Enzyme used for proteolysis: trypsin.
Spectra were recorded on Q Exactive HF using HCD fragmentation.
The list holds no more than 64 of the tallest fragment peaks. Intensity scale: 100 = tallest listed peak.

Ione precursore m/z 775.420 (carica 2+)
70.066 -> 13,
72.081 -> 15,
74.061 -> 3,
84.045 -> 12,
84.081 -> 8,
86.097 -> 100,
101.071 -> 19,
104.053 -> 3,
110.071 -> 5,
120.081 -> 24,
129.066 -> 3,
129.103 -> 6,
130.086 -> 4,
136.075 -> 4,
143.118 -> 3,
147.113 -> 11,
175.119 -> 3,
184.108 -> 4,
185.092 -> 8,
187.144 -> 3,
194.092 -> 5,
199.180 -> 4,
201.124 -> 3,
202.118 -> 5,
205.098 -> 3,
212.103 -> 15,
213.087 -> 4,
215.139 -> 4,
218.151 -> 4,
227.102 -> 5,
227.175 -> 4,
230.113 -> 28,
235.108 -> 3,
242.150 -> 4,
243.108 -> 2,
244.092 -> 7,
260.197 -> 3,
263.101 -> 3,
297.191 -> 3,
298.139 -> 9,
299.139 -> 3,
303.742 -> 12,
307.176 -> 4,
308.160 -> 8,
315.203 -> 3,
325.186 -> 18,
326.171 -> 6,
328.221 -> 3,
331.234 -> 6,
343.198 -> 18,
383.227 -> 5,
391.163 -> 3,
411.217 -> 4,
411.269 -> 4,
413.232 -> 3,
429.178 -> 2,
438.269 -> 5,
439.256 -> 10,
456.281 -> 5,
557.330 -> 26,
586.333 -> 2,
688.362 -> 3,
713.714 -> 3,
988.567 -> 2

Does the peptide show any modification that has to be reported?
No, none to report.

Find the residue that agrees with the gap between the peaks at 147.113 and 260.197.
Gap 113.084: leucine or isoleucine (L/I), residue mass 113.084.

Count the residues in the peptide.
Peptide length = 14 residues.

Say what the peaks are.
70.066 [imm(P)]; 74.061 [imm(T)]; 84.045 [imm(E-18)]; 84.081 [imm(K-17)]; 86.097 [imm(L/I)]; 101.071 [a1]; 104.053 [imm(M)]; 120.081 [imm(F)]; 129.103 [y1-18]; 130.086 [y1-17]; 147.113 [y1]; 187.144 [internal-TL-28]; 199.180 [internal-LL-28]; 202.118 [a2]; 212.103 [b2-18]; 213.087 [b2-17]; 215.139 [internal-TL]; 227.102 [internal-PE]; 227.175 [internal-LL]; 230.113 [b2]; 235.108 [internal-FS]; 260.197 [y2]; 298.139 [internal-PEA]; 315.203 [a3]; 325.186 [b3-18]; 326.171 [b3-17]; 328.221 [internal-TLL]; 331.234 [y3]; 343.198 [b3]; 391.163 [internal-SATM]; 429.178 [internal-MPEA]; 438.269 [b4-18]; 439.256 [b4-17]; 456.281 [b4]; 557.330 [y5]

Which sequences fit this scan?
QTLLFSATMPEAIK
Conf.: almost certain, 99%

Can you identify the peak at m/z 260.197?
m/z 260.197 is y2: the last 2 residues (IK), charge 1+.

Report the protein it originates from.
Superfamily II DNA and RNA helicase (SrmB) (R53137_KAKDMLNK_01056, A0ABN9YUM9), residues 176 to 189; the same sequence is also encoded elsewhere (other genes: 1).

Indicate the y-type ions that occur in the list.
y1, y2, y3 and y5.